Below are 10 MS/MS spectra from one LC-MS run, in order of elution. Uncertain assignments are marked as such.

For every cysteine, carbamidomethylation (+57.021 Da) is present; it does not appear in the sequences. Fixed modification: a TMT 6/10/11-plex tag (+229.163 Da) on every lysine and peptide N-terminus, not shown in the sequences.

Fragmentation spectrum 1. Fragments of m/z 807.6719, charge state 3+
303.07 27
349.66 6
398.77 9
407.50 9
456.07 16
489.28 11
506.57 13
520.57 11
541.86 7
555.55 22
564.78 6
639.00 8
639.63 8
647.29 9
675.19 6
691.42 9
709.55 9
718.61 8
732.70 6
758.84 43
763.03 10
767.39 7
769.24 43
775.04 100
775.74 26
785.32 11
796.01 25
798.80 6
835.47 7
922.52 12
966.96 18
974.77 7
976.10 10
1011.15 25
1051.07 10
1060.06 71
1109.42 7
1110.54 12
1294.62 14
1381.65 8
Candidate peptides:
1) QRS[+79.9663]DDESPSTSSGSSDADQR - 0.98
Peak annotations: y4 at 489.28 | y8 at 835.47 | y9 at 922.52 | y11 at 1110.54 | y13 at 1294.62 | y14 at 1381.65 | b4++ at 398.77 | b5++ at 456.07 | b16++ at 966.96 | b18++ at 1060.06 | y13-H2O++ at 639.00 | b4-H3PO4++ at 349.66 | b5-H3PO4++ at 407.50 | b7-H2O at 1109.42 | b18-H3PO4++ at 1011.15 | b18-H2O++ at 1051.07 | y2 or y5++ at 303.07 | y11++ or b7-H2O++ at 555.55 | y6 or y14++ at 691.42 | b12-H2O++ or b12-NH3++ at 785.32 | precursor-H3PO4+++ at 775.04

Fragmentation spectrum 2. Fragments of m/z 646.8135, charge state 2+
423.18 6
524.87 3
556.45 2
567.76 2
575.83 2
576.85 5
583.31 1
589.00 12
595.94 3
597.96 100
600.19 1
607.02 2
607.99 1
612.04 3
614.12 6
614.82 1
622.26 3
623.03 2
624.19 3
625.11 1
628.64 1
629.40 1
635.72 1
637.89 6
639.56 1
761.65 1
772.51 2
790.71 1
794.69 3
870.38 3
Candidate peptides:
1) S[+79.9663]RTTDTFR - 0.55
2) SRT[+79.9663]TDTFR - 0.30
Positional isomers that this scan does not fully resolve.
Peak annotations under the best match: y3 at 423.18 | b5 at 870.38 | y5-NH3 at 622.26 | b3-H3PO4 at 556.45 | b5-H3PO4 at 772.51 | precursor-H3PO4++ at 597.96 | precursor-H2O++ at 637.89

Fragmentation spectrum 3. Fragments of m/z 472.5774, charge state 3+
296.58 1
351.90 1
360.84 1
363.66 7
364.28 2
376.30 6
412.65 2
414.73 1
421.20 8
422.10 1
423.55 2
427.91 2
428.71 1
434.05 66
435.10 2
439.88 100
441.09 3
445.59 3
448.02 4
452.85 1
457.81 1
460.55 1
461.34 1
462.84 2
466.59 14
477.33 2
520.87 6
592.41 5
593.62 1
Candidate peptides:
1) AVS[+79.9663]EQDTK - 0.80
Peak annotations: y1 at 376.30 | y2 at 477.33 | y3 at 592.41 | b7++ at 520.87 | b5-H3PO4++ at 363.66 | b6-H3PO4++ at 421.20 | precursor-H3PO4+++ at 439.88 | precursor-H2O+++ at 466.59

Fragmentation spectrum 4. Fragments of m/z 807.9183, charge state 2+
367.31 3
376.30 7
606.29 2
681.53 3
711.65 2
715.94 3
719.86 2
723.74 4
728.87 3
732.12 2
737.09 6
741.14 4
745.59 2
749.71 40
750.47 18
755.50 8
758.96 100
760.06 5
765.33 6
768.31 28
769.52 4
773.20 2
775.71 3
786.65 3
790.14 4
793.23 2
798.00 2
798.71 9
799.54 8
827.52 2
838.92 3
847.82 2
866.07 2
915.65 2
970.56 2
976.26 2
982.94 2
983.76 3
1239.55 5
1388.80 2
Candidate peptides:
1) HSGSTS[+79.9663]PYLK - 0.65
2) HS[+79.9663]GSTSPYLK - 0.10
3) HSGS[+79.9663]TSPYLK - 0.10
Positional isomers that this scan does not fully resolve.
Peak annotations under the best match: y1 at 376.30 | y4 at 749.71 | b1 at 367.31 | b9 at 1239.55 | b5-H2O at 681.53 | b6-H3PO4 at 768.31 | precursor-H3PO4++ at 758.96 | precursor-H2O++ at 798.71

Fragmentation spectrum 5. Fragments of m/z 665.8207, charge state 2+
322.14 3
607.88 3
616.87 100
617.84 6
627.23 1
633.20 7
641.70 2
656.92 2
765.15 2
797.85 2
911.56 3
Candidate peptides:
1) LSGPGGS[+79.9663]GSFR - 0.45
2) LSGPGGSGS[+79.9663]FR - 0.40
3) LS[+79.9663]GPGGSGSFR - 0.05
Positional isomers that this scan does not fully resolve.
Peak annotations under the best match: y2 at 322.14 | y5 at 633.20 | b9-H3PO4 at 911.56 | precursor-H3PO4++ at 616.87 | precursor-H2O++ at 656.92

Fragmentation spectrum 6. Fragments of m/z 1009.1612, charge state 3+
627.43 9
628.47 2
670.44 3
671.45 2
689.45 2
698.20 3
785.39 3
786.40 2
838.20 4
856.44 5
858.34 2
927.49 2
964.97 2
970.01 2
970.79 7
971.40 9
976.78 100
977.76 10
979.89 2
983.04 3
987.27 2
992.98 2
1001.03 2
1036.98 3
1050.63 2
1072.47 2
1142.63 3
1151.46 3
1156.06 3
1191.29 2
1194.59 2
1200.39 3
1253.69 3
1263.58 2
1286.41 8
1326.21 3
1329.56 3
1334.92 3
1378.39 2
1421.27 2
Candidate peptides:
1) QPSQPTTS[+79.9663]QSLGQLQAHAASAPGSNPR - 0.40
2) QPSQPTTSQS[+79.9663]LGQLQAHAASAPGSNPR - 0.35
3) QPSQPTT[+79.9663]SQSLGQLQAHAASAPGSNPR - 0.05
4) QPSQPT[+79.9663]TSQSLGQLQAHAASAPGSNPR - 0.05
Positional isomers that this scan does not fully resolve.
Peak annotations under the best match: y6 at 627.43 | y7 at 698.20 | y8 at 785.39 | y9 at 856.44 | y13 at 1263.58 | y26++ at 1334.92 | b4 at 670.44 | b10-H3PO4 at 1253.69 | b19-H3PO4++ at 1072.47 | b21-H3PO4++ at 1151.46 | precursor-H3PO4+++ at 976.78 | y6 isotope at 628.47 | b4 isotope at 671.45

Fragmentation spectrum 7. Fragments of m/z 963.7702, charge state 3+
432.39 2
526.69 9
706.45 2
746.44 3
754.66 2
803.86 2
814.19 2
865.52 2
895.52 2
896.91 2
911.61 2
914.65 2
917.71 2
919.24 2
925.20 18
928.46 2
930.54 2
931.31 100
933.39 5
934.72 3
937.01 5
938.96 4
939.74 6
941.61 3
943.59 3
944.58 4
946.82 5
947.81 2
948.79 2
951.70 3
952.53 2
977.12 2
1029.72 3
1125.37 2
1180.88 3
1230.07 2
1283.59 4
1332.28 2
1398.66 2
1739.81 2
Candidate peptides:
1) SDKGHS[+79.9663]PEDDWTEFSSEEIR - 0.85
Peak annotations: y10 at 1283.59 | y11 at 1398.66 | y14 at 1739.81 | b2 at 432.39 | b9++ at 746.44 | y18-H3PO4++ at 1180.88 | b6-H3PO4++ at 526.69 | precursor-H3PO4+++ at 931.31

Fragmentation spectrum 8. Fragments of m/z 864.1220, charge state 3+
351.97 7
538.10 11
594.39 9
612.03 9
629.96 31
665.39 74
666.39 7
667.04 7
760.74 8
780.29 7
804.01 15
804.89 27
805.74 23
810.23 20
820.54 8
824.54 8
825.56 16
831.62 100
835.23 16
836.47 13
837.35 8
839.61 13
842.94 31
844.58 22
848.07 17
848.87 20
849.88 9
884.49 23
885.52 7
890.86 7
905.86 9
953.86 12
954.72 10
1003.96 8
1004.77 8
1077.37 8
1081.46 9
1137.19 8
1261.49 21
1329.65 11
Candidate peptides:
1) KDEWGLAAPIS[+79.9663]PGPLTPM[+15.9949]R - 0.80
2) KDEWGLAAPISPGPLT[+79.9663]PM[+15.9949]R - 0.10
Positional isomers that this scan does not fully resolve.
Peak annotations under the best match: y8 at 884.49 | y11 at 1261.49 | y12++ at 667.04 | b2++ at 351.97 | b5++ at 538.10 | b6++ at 594.39 | b7++ at 629.96 | b8 at 1329.65 | b8++ at 665.39 | b11-H3PO4++ at 804.89 | precursor-H3PO4+++ at 831.62 | y8 isotope at 885.52

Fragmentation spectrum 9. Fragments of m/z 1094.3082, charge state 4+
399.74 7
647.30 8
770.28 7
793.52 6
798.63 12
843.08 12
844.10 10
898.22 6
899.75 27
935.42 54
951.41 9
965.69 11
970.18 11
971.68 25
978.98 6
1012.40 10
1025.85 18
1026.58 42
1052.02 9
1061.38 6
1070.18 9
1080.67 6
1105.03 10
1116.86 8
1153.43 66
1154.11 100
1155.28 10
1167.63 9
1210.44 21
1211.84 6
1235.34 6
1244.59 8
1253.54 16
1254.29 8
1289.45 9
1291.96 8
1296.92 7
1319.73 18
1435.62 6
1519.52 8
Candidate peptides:
1) QCEPVQPVTTWEIASLPSTAVTSETLPGSLS[+79.9663]PPVEK - 0.85
Peak annotations: y5 at 798.63 | y5++ at 399.74 | y6 at 965.69 | y10 at 1319.73 | y20++ at 1153.43 | y21++ at 1210.44 | y23++ at 1289.45 | b3 at 647.30 | b6 at 971.68 | b8 at 1167.63 | b12++ at 843.08 | b13++ at 899.75 | b14++ at 935.42 | y24-H3PO4++ at 1296.92 | b26-H2O++ at 1519.52 | y19++ or y20-H3PO4++ at 1105.03 | y22++ or b21-H2O++ at 1253.54 | precursor-H3PO4++++ at 1070.18

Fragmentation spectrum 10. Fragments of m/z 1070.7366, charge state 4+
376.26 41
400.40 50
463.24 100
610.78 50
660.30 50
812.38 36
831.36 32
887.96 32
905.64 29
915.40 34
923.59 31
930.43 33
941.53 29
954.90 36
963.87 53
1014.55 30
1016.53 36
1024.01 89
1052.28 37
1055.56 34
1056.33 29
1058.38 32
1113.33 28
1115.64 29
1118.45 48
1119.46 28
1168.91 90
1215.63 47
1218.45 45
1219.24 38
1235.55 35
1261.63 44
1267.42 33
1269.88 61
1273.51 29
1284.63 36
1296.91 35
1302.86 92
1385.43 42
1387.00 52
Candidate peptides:
1) GLPYGGS[+79.9663]CGGGIDGGGSSVTTSGEFSNDITELEDSFSK - 0.20
2) GLPYGGSCGGGIDGGGSSVTTS[+79.9663]GEFSNDITELEDSFSK - 0.15
3) GLPYGGSCGGGIDGGGSSVTTSGEFS[+79.9663]NDITELEDSFSK - 0.15
4) GLPYGGSCGGGIDGGGS[+79.9663]SVTTSGEFSNDITELEDSFSK - 0.10
Positional isomers that this scan does not fully resolve.
Peak annotations under the best match: y1 at 376.26 | y2 at 463.24 | y5 at 812.38 | y9 at 1284.63 | y19++ at 1168.91 | y20++ at 1218.45 | y21++ at 1261.63 | b2 at 400.40 | b4 at 660.30 | b10 at 1215.63 | b12 at 1385.43 | b20-H2O++ at 1014.55 | y6 or b7 at 941.53

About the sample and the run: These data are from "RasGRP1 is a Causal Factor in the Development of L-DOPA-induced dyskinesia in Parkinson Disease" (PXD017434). Source species: Mus musculus. Experimental condition: material: striatum; treatment: L-DOPA; extract: phosphopeptide enrichment (Fe-NTA). Proteins were cut into peptides with trypsin. Mass spectrometer Orbitrap Fusion, fragmentation CID. Fragment tolerance: 0.5 m/z.